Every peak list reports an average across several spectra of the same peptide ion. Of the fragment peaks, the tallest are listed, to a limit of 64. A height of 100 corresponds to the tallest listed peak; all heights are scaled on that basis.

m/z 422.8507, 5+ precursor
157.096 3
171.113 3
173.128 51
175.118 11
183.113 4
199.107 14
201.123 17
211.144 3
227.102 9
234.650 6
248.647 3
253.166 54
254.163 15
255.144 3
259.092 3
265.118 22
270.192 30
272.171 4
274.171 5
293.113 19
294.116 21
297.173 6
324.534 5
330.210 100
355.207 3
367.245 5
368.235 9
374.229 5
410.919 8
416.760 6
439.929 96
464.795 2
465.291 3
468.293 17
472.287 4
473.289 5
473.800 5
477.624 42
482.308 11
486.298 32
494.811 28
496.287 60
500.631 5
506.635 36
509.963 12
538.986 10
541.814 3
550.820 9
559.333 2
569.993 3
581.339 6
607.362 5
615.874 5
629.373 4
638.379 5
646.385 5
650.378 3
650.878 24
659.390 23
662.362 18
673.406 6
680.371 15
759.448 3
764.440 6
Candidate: LRPEPSISLEPRPRPLPR
P(correct): 99%
Alternative assignments: n/a
Molecular formula: C94H160N30O25
Calculated mass: 2109.2171 Da
Annotation:
- 173.128: int SI-CO
- 175.118: y1
- 183.113: int SI-H2O
- 199.107: int PE-CO
- 201.123: int SI
- 211.144: int PL
- 227.102: int PE
- 248.647: b4++
- 253.166: b2-NH3
- 254.163: y2-H2O
- 255.144: y2-NH3
- 270.192: b2
- 272.171: y2
- 297.173: b5++
- 330.210: y8+++
- 367.245: b3
- 368.235: y6++
- 410.919: y10+++
- 439.929: y11+++
- 468.293: a4
- 477.624: y12+++
- 482.308: y4
- 486.298: y8-NH3++
- 494.811: y8++
- 496.287: b4
- 506.635: y13+++
- 538.986: y14+++
- 550.820: y9-NH3++
- 559.333: y9++
- 607.362: y10-NH3++
- 615.874: y10++
- 650.378: y11-H2O++
- 650.878: y11-NH3++
- 659.390: y11++
- 662.362: b6-H2O
- 680.371: b6
- 759.448: y13++

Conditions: Species: Homo sapiens. Note that fragmentation was by HCD.